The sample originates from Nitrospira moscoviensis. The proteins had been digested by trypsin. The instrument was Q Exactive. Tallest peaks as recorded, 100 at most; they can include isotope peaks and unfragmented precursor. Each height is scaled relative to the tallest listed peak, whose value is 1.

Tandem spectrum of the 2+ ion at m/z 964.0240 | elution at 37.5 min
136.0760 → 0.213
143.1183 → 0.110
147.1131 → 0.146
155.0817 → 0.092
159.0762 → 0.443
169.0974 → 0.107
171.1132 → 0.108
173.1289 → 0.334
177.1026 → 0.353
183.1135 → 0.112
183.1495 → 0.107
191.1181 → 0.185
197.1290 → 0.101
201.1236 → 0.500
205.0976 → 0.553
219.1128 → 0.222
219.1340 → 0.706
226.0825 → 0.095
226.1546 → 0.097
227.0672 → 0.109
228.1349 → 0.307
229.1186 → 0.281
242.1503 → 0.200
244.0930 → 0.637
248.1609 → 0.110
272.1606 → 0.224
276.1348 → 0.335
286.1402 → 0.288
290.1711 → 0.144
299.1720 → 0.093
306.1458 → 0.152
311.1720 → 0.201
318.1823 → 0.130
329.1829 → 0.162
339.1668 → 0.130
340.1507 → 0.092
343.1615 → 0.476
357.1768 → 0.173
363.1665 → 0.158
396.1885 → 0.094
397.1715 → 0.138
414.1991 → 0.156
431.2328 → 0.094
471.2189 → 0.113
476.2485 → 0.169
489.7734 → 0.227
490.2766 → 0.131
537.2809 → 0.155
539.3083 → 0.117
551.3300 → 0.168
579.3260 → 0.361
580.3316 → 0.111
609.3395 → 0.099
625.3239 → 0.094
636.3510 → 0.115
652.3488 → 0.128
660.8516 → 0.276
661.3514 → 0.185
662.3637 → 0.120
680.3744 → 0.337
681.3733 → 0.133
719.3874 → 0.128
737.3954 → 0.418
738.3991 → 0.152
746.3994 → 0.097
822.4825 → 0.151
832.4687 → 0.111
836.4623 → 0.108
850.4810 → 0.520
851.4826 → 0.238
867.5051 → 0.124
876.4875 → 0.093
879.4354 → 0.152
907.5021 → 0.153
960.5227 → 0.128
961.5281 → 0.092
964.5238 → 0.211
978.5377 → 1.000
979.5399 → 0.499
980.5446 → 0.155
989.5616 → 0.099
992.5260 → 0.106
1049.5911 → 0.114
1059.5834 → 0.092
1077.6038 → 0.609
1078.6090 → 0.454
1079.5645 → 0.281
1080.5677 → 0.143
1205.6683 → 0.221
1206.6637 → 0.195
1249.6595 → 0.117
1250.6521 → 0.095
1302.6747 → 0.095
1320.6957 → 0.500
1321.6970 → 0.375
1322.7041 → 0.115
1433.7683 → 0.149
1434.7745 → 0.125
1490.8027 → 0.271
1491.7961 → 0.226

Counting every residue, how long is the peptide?
19 amino acid residues.

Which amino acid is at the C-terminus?
Leucine or isoleucine, symbol L/I.

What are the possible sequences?
AGISLHTGLQVQDLGFASL
Certainty: confident

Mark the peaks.
b10 at 978.5377, y2 at 219.1340, internal-QD at 244.0930, b11 at 1077.6038, internal-GF at 205.0976, b9 at 850.4810, b13 at 1320.6957, y2-H2O at 201.1236, b10 isotope at 979.5399, internal-VQD at 343.1615, b11 isotope at 1078.6090, internal-TG at 159.0762, b8 at 737.3954, b13 isotope at 1321.6970, b6 at 579.3260, internal-GF-CO at 177.1026, b7 at 680.3744, internal-GFA at 276.1348, internal-QV at 228.1349, internal-DLG at 286.1402, internal-DL at 229.1186, b13 2+ at 660.8516, b15 at 1490.8027, b9 isotope at 851.4826, b10 2+ at 489.7734, b15 isotope at 1491.7961, y3-H2O at 272.1606, internal-FA at 219.1128, b12 at 1205.6683, b4-H2O at 311.1720, b3 at 242.1503, b12 isotope at 1206.6637, b13 2+ isotope at 661.3514, internal-FA-CO at 191.1181, internal-QDL at 357.1768, y5-H2O at 476.2485, a6 at 551.3300, b4 at 329.1829, internal-GFAS at 363.1665, internal-QDLG at 414.1991, b10 2nd isotope at 980.5446, internal-FAS at 306.1458, b8 isotope at 738.3991, a9 at 822.4825, b14 at 1433.7683, y3 at 290.1711, b7 isotope at 681.3733, b10 2+ isotope at 490.2766, internal-LGF at 318.1823, b8-H2O at 719.3874, b10-H2O at 960.5227, b14 isotope at 1434.7745, b7-H2O at 662.3637, b11 2+ at 539.3083, b13 2nd isotope at 1322.7041, internal-QVQD at 471.2189, b6 isotope at 580.3316, b9-H2O at 832.4687, internal-GI-CO at 143.1183, internal-GI at 171.1132, b13-H2O at 1302.6747, internal-GLQ at 299.1720, b10-H2O isotope at 961.5281

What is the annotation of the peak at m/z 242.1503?
The ion observed at m/z 242.1503 is b3. It represents the first 3 residues (AGI), charge 1+.

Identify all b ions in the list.
b3, b4, b6, b7, b8, b9, b10, b11, b12, b13, b14 and b15.

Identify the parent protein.
Putative Tn7-like transposition protein C (NITMOv2_0118, A0A0K2G6J0), residues 512 to 530.

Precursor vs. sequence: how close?
Calc. m/z 964.0178, error +6.4 ppm.